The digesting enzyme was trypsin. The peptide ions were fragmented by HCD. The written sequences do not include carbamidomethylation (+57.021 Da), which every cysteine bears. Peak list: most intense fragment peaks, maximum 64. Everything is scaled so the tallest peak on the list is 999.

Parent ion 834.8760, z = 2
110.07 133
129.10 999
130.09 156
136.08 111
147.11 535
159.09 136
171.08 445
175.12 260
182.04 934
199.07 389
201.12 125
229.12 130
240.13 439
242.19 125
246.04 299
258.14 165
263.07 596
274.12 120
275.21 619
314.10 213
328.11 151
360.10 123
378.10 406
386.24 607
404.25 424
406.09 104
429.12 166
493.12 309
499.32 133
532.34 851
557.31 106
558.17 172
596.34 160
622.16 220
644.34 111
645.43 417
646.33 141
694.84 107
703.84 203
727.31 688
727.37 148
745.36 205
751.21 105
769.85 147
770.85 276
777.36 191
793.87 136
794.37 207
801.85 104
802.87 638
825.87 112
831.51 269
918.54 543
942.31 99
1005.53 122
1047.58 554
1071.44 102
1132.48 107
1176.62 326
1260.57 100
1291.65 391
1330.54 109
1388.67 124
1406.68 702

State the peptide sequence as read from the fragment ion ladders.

Precursor (2+) at m/z 834.8760: neutral mass 1667.737 Da.

The y ladder begins at 19.018 (water plus a proton) and is read from the C-terminus:
y1 147.11: +128.09 = K
y2 275.21: +128.10 = K
y3 404.25: +129.04 = E
y4 532.34: +128.09 = K
y5 645.43: +113.09 = L/I
y6 831.51: +186.08 = W
y7 918.54: +87.03 = S
y8 1047.58: +129.04 = E
y9 1176.62: +129.04 = E
y10 1291.65: +115.03 = D
y11 1406.68: +115.03 = D
The gap from the last y ion to the whole peptide (MH+) is 262.06, which corresponds to possibly D + M(+15.99), or M + M (order not shown)

b ions, from the N-terminus, starting at a proton (1.007):
b2 263.07: +262.06 = possibly D + M(+15.99), or M + M (order not shown)
b3 378.10: +115.03 = D
b4 493.12: +115.02 = D
b5 622.16: +129.04 = E
b6 751.21: +129.05 = E

Sequence with mass gaps: [262.06]DDEESWLKEKK. L stands for leucine or isoleucine, which have the same mass.

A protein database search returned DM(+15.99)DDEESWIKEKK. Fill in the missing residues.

262.06: DM(+15.99), 262.062 by calculation
The peptide's calculated mass is 1667.735 Da.

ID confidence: 0.99
Explained peaks: 129.10 [y1-H2O], 130.09 [y1-NH3], 147.11 [y1], 159.09 [imm W], 199.07 [b2-CH4SO], 240.13 [int(KE-H2O)], 242.19 [int(IK)], 258.14 [int(KE)], 263.07 [b2], 274.12 [int(SW)], 275.21 [y2], 314.10 [b3-CH4SO], 360.10 [int(DDE)], 378.10 [b3], 386.24 [y3-H2O], 404.25 [y3], 429.12 [b4-CH4SO], 493.12 [b4], 499.32 [int(IKEK)], 532.34 [y4], 557.31 [int(WIKE)], 558.17 [b5-CH4SO], 622.16 [b5], 645.43 [y5], 646.33 [y10++], 694.84 [y11-H2O++], 703.84 [y11++], 745.36 [y12-CH4SO++], 751.21 [b6], 777.36 [y12++], 802.87 [precursor-CH4SO++], 825.87 [precursor-H2O++], 831.51 [y6], 918.54 [y7], 1047.58 [y8], 1176.62 [y9], 1291.65 [y10], 1330.54 [b11-CH4SO], 1388.67 [y11-H2O], 1406.68 [y11]